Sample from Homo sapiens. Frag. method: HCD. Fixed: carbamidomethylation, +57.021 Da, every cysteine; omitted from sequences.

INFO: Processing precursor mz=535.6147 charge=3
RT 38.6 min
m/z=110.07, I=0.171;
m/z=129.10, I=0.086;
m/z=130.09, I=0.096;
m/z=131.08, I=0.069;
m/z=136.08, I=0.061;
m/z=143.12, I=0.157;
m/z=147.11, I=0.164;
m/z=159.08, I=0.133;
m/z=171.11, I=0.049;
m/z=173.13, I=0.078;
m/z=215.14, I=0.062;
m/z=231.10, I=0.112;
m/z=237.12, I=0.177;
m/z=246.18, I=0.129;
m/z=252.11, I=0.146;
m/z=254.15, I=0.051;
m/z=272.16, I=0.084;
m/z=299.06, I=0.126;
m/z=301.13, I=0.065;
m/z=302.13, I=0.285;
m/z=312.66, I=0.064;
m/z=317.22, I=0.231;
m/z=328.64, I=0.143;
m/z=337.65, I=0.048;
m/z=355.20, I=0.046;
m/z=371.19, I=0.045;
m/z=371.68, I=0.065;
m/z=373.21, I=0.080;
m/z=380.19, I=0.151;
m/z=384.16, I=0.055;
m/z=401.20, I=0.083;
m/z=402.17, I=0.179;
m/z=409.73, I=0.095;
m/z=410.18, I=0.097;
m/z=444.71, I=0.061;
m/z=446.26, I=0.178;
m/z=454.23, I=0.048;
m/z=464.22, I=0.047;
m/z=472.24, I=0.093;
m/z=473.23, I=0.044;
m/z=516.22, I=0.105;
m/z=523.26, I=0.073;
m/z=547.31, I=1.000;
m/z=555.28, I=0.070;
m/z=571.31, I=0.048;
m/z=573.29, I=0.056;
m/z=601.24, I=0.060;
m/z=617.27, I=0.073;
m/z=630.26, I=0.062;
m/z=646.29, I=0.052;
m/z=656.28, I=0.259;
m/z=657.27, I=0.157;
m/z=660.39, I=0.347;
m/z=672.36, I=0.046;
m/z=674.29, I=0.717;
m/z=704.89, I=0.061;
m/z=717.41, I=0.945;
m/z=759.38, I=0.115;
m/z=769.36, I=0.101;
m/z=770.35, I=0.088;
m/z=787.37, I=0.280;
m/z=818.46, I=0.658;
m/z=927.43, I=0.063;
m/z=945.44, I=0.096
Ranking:
1) TYHNTGITGITEAVK, 0.99
Mods: none | Elemental formula: C70H113N19O24 | Calculated monoisotopic mass: 1603.8206 Da | Mass error: +1.0 ppm | Bond coverage: 12 of 14 | Protein: Ubiquitin-like-conjugating enzyme ATG3 (ATG3, Q9NT62)
Fragment annotation:
ion	m/z
y5	547.31
y7	717.41
b6	674.29
y8	818.46
y6	660.39
int TEA	302.13
b7	787.37
b6-H2O	656.28
y3	317.22
b3	402.17
y4	446.26
a2	237.12
immonium H	110.07
y1	147.11
int GI-CO	143.12
int HN	252.11
b6-H2O(2+)	328.64
int TG	159.08
y2	246.18
a7	759.38
int TE	231.10
b4	516.22
b7-H2O	769.36
int HNTG	410.18
y1-NH3	130.09
b9	945.44
y8(2+)	409.73
b7-NH3	770.35
y1-H2O	129.10
int TGI	272.16
int TGIT	373.21
b5	617.27
int TG-CO	131.08
int YH	301.13
b9-H2O	927.43
int IT	215.14
immonium Y	136.08
b8(2+)	444.71
b3-H2O	384.16
int TGI-H2O	254.15
int GI	171.11
b6(2+)	337.65
b9-H2O(2+)	464.22